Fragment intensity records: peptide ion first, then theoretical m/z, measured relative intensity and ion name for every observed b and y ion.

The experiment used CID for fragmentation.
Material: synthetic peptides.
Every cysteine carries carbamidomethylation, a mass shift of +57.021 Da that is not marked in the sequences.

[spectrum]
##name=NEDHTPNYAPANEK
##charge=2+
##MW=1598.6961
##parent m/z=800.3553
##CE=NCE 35
244.093|8 (b2+)
276.155|8 (y2+)
359.120|5 (b3+)
390.198|30 (y3+)
453.719|2 (y8++)
461.235|16 (y4+)
486.196|2 (b8++)
496.179|84 (b4+)
502.246|1 (y9++)
521.715|4 (b9++)
558.288|526 (y5+)
570.241|3 (b10++)
597.226|446 (b5+)
605.760|4 (b11++)
621.299|119 (y11++)
629.325|164 (y6+)
678.813|135 (y12++)
727.303|16 (b13++)
743.334|30 (y13++)
792.389|150 (y7+)
808.322|10 (b7+)
906.432|24 (y8+)
971.385|140 (b8+)
1003.484|1000 (y9+)
1042.422|432 (b9+)
1104.532|239 (y10+)
1139.475|14 (b10+)
1210.512|41 (b11+)
1241.591|34 (y11+)
1324.555|25 (b12+)
1356.618|22 (y12+)
1453.598|41 (b13+)

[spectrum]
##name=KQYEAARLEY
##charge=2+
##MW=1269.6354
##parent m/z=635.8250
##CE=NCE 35
182.081|8 (y1+)
257.161|63 (b2+)
310.656|3 (b5++)
311.124|12 (y2+)
326.177|2 (y5++)
346.174|1 (b6++)
420.224|42 (b3+)
424.208|53 (y3+)
424.225|53 (b7++)
426.217|7 (y7++)
480.767|59 (b8++)
507.748|3 (y8++)
545.288|773 (b9++)
549.267|51 (b4+)
571.777|32 (y9++)
580.309|116 (y4+)
620.304|30 (b5+)
651.346|164 (y5+)
691.341|35 (b6+)
722.383|342 (y6+)
847.442|59 (b7+)
851.426|330 (y7+)
960.526|41 (b8+)
1014.489|1000 (y8+)
1089.569|21 (b9+)
1142.548|611 (y9+)

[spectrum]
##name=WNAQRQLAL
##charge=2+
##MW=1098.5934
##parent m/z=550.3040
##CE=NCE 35
203.139|74 (y2+)
301.130|97 (b2+)
316.223|24 (y3+)
328.667|17 (b5++)
364.724|13 (y6++)
372.167|79 (b3+)
392.696|52 (b6++)
400.243|34 (y7++)
444.282|48 (y4+)
449.238|323 (b7++)
457.264|77 (y8++)
484.757|1000 (b8++)
500.225|79 (b4+)
600.383|93 (y5+)
656.326|59 (b5+)
728.441|155 (y6+)
784.385|62 (b6+)
799.478|270 (y7+)
897.469|129 (b7+)
913.521|70 (y8+)
968.506|56 (b8+)

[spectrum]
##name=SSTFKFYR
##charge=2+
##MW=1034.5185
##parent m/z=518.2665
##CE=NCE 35
175.071|96 (b2+)
175.119|96 (y1+)
276.119|102 (b3+)
276.145|102 (b5++)
307.176|58 (y4++)
338.182|194 (y2+)
380.711|180 (y5++)
423.187|123 (b4+)
431.211|865 (b7++)
431.235|865 (y6++)
474.751|336 (y7++)
485.251|1000 (y3+)
551.282|19 (b5+)
613.346|752 (y4+)
698.351|72 (b6+)
760.414|619 (y5+)
861.414|300 (b7+)
861.462|300 (y6+)
948.494|7 (y7+)

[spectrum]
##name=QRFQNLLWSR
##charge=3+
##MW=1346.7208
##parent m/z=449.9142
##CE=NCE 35
143.087|3 (b2++)
175.119|170 (y1+)
224.619|48 (y3++)
262.151|105 (y2+)
280.651|18 (b4++)
281.161|78 (y4++)
285.167|30 (b2+)
337.672|114 (b5++)
337.703|114 (y5++)
394.214|1000 (b6++)
394.724|1000 (y6++)
432.235|157 (b3+)
448.230|23 (y3+)
532.288|93 (y8++)
543.796|74 (b8++)
560.294|81 (b4+)
561.314|855 (y4+)
587.312|20 (b9++)
610.338|28 (y9++)
674.337|138 (b5+)
674.398|138 (y5+)
787.421|132 (b6+)
788.441|69 (y6+)
900.505|30 (b7+)
1063.568|2 (y8+)

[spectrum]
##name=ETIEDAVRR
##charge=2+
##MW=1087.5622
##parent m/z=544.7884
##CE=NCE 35
175.119|391 (y1+)
231.098|47 (b2+)
251.166|476 (y4++)
308.680|326 (y5++)
331.220|30 (y2+)
344.182|19 (b3+)
373.201|40 (y6++)
429.743|100 (y7++)
430.288|118 (y3+)
473.224|45 (b4+)
480.267|1000 (y8++)
501.326|575 (y4+)
588.251|102 (b5+)
616.353|90 (y5+)
659.288|5 (b6+)
745.395|42 (y6+)
758.357|17 (b7+)
858.479|33 (y7+)
914.458|600 (b8+)
959.527|30 (y8+)

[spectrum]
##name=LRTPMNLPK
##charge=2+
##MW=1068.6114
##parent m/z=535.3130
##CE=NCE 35
236.150|7 (y4++)
244.166|359 (y2+)
270.192|33 (b2+)
300.170|4 (b5++)
301.670|5 (y5++)
350.197|11 (y6++)
357.192|76 (b6++)
357.250|76 (y3+)
371.240|25 (b3+)
413.734|62 (b7++)
462.260|32 (b8++)
468.293|6 (b4+)
471.293|43 (y4+)
478.771|34 (y8++)
599.333|49 (b5+)
602.333|14 (y5+)
699.386|68 (y6+)
713.376|205 (b6+)
800.433|107 (y7+)
826.460|1000 (b7+)
923.513|19 (b8+)
956.535|3 (y8+)